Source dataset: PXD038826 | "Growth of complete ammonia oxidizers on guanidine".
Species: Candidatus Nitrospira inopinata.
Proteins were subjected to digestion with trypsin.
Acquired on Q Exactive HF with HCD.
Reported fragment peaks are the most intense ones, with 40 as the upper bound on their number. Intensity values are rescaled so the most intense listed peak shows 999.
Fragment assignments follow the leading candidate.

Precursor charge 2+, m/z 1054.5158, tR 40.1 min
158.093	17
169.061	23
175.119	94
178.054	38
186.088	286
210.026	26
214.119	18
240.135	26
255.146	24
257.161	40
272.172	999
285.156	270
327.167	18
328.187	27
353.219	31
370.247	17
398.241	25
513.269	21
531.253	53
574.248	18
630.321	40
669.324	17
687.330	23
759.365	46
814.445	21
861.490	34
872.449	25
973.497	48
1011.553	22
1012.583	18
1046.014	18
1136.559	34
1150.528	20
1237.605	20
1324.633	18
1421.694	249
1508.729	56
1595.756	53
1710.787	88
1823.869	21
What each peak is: {"a2": 158.093, "b2-NH3": 169.061, "y1": 175.119, "b2": 186.088, "int NV": 214.119, "y2-NH3": 255.146, "a3": 257.161, "y2": 272.172, "b3": 285.156, "int VID": 328.187, "a4": 370.247, "b4": 398.241, "b5": 513.269, "y5": 531.253, "y6": 630.321, "b7-H2O": 669.324, "b7": 687.330, "y7": 759.365, "y8": 872.449, "y9": 973.497, "y10": 1136.559, "y11": 1237.605, "y12": 1324.633, "y13": 1421.694, "y14": 1508.729, "y15": 1595.756, "y16": 1710.787, "y17": 1823.869}
Leading candidate: ANVIDSSPSTYTIEVSGDPR
Conf.: confident, 99%
Runners-up: nothing close
Explained intensity: 90%
Bond coverage: 16 of 19
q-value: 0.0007
Species: Candidatus Nitrospira
Observed mass: 2107.017 Da
Order not shown by the fragments: A1-N2, S16-D18